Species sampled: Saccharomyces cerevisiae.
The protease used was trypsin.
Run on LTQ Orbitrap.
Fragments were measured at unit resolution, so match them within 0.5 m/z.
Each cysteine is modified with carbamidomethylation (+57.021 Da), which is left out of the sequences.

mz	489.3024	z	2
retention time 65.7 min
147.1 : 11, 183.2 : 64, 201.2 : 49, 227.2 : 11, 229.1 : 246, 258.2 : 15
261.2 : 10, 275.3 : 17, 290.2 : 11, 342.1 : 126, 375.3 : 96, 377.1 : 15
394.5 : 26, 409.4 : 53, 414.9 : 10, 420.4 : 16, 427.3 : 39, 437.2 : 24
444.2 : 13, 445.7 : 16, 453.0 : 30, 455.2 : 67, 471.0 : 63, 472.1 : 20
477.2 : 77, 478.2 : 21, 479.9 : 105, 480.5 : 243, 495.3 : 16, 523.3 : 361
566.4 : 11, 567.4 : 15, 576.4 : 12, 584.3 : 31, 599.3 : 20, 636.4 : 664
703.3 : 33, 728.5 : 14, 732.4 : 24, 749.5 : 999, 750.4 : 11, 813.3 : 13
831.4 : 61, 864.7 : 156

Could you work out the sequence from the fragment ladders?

Precursor record: m/z 489.3024 | charge 2+ | neutral mass 976.590 Da.

y ladder, read from the C-terminal end, beginning with water plus a proton (19.018):
y(n) 394.5: +375.5 = residues left unassigned
y(n) 523.3: +128.8 = E
y(n) 636.4: +113.1 = L/I
y(n) 749.5: +113.1 = L/I
y(n) 864.7: +115.2 = D
Interval from the last y ion to the full peptide (MH+): 112.9 = L/I

With a proton (1.007) as the starting point, the b ladder from the N-terminus reads:
b2 229.1: +228.1 = a gap that could be D + L/I, or E + V, or M + P, or N + N
b3 342.1: +113.0 = L/I
b4 455.2: +113.1 = L/I
b5 584.3: +129.1 = E
Last b -> MH+ - H2O (whole peptide): 375.3 = residues left unassigned

From these steps alone: LDLLE{375.5}. Each L may be isoleucine.

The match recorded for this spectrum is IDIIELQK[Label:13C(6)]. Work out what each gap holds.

375.5: LQK[Label:13C(6)], 375.258 by calculation
Total: 976.590 Da calculated, 976.590 Da from the precursor.

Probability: 0.99
Annotated peaks: 201.2 = a2 | 229.1 = b2 | 342.1 = b3 | 375.3 = y6^2 | 394.5 = y3 | 427.3 = a4 | 437.2 = b4-H2O | 455.2 = b4 | 480.5 = p-H2O^2 | 523.3 = y4 | 584.3 = b5 | 636.4 = y5 | 732.4 = y6-NH3 | 749.5 = y6 | 750.4 = y6 isotope | 864.7 = y7